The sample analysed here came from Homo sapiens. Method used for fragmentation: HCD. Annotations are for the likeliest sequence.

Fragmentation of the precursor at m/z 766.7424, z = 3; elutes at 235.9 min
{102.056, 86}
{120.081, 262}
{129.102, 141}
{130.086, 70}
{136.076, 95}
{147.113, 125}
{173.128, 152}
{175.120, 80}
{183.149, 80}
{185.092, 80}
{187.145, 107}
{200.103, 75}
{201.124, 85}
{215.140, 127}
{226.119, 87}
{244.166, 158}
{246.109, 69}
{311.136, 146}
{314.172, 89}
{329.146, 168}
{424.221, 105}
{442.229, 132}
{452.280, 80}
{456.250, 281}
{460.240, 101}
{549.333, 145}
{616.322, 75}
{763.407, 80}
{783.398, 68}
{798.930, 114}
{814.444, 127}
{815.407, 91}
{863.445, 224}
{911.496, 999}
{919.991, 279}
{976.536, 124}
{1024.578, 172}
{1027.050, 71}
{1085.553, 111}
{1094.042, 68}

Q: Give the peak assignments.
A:
147.113 → y1 +K
814.444 → y7
911.496 → y8 +P
456.250 → y8^2
1024.578 → y9 +L
763.407 → y13^2
798.930 → y14^2 +A
863.445 → y15^2 +E
976.536 → y17^2 +LL
1027.050 → y18^2 +T
246.109 → b3 +SGT
460.240 → b5 +TL
919.991 → b17^2
129.102 → y1-H2O
130.086 → y1-NH3
329.146 → b4-H2O
442.229 → b5-H2O
187.145 → int TL-CO
215.140 → int TL
314.172 → int LEA
102.056 → imm(E)

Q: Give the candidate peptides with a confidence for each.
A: SGTTLLEALDC(cam)ILPPTRPTDK
Estimated probability: 99%

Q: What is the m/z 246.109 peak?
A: The signal at m/z 246.109 corresponds to b3, namely the first 3 residues (SGT), charge 1+.

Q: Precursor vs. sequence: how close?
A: Theory gives m/z 766.7385; the error is then +5.1 ppm.